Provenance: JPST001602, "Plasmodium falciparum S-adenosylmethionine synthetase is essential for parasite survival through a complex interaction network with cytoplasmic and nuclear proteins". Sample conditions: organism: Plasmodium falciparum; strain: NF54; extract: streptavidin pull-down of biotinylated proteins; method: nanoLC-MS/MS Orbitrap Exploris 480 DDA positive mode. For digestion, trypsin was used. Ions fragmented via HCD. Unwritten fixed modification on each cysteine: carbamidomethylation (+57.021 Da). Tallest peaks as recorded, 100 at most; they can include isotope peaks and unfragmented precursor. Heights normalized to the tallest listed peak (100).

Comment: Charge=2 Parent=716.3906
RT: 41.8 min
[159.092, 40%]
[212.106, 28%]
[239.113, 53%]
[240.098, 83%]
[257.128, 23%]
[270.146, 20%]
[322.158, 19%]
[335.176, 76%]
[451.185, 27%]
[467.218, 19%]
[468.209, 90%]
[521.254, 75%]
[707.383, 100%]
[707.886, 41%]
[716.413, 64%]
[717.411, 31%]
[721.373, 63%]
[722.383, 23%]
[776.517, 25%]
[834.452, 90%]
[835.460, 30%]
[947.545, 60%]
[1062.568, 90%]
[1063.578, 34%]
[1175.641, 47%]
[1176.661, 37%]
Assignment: QQLDIISLWGMK (confident, 99%)
PTMs: none; Molecular formula: C65H106N16O18S; Calculated monoisotopic mass: 1430.7592 Da; Error: +5.2 ppm; Matched intensity: 81%; Bond coverage: 7 of 11; Residues the ladder does not order: S7-L8, G10-K12
Fragment assignments: 159.092: W immonium | 239.113: b2-H2O | 240.098: b2-NH3 | 257.128: b2 | 335.176: y3 | 467.218: b4-H2O | 468.209: b4-NH3 | 521.254: y4 | 707.383: p-H2O^2+ | 707.886: p-H2O^2+ iso1 | 721.373: y6 | 722.383: y6 iso1 | 834.452: y7 | 835.460: y7 iso1 | 947.545: y8 | 1062.568: y9 | 1063.578: y9 iso1 | 1175.641: y10